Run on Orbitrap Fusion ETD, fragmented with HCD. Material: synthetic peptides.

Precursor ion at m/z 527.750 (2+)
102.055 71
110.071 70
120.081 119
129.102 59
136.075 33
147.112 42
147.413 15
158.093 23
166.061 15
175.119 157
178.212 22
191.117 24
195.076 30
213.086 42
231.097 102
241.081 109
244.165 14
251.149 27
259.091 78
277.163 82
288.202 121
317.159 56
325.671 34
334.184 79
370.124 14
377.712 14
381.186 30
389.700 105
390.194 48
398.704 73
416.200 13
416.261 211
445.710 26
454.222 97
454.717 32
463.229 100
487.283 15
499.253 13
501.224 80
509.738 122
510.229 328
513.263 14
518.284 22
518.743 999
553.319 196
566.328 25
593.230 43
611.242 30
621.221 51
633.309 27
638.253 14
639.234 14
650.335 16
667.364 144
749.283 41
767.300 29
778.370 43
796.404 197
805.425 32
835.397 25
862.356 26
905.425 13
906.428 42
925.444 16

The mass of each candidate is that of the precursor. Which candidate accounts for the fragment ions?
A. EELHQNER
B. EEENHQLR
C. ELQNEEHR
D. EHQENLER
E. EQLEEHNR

The answer is B. Looking at matched b and y ions, we get 6 for A, 14 for B, 3 for C, 4 for D and 3 for E.

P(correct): 99%
Interpreted peaks: 175.12 -> y1; 288.20 -> y2; 416.26 -> y3; 553.32 -> y4; 277.16 -> y4^2+; 667.36 -> y5; 334.18 -> y5^2+; 796.40 -> y6; 398.70 -> y6^2+; 925.44 -> y7; 463.23 -> y7^2+; 259.09 -> b2; 639.23 -> b5; 767.30 -> b6; 158.09 -> y1-NH3; 650.34 -> y5-NH3; 325.67 -> y5-NH3^2+; 389.70 -> y6-H2O^2+; 390.19 -> y6-NH3^2+; 454.22 -> y7-H2O^2+; 454.72 -> y7-NH3^2+; 241.08 -> b2-H2O; 370.12 -> b3-H2O; 621.22 -> b5-H2O; 749.28 -> b6-H2O; 102.06 -> a1; 231.10 -> a2; 611.24 -> a5; 518.74 -> prec-H2O^2+; 110.07 -> imm. H